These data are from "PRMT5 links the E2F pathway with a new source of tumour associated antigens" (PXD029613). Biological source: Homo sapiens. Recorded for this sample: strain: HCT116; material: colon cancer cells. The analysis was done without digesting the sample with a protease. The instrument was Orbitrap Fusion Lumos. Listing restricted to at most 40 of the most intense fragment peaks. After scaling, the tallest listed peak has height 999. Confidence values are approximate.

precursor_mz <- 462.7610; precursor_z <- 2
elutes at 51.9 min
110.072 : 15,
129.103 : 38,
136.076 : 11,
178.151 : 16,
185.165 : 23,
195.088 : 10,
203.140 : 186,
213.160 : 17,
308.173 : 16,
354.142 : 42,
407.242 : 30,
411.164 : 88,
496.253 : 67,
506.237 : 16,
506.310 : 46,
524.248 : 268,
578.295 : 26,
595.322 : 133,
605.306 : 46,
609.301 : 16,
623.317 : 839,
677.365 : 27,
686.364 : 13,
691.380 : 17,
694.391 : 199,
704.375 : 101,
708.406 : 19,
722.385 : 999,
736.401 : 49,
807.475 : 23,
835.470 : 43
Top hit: SEHGLVVIA
Posterior probability: 99%
Elemental formula: C41H69N11O13; Theoretical neutral mass: 923.5076 Da; Mass error: -0.2 ppm; Intensity explained: 92%; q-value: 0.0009; Source protein: S-formylglutathione hydrolase (ESD, P10768); Measured neutral mass: 923.507 Da; Residues the ladder does not order: S1-H3
Peak labels: 203.140 is y2 +IA, 354.142 is b3 +SEH, 411.164 is b4 +G, 524.248 is b5 +L, 623.317 is b6 +V, 722.385 is b7 +V, 835.470 is b8 +I, 506.237 is b5-H2O, 605.306 is b6-H2O, 704.375 is b7-H2O, 496.253 is a5, 595.322 is a6, 694.391 is a7, 807.475 is a8, 185.165 is LV-CO internal, 195.088 is HG internal, 213.160 is LV internal, 308.173 is HGL internal, 407.242 is HGLV internal, 110.072 is Imm-H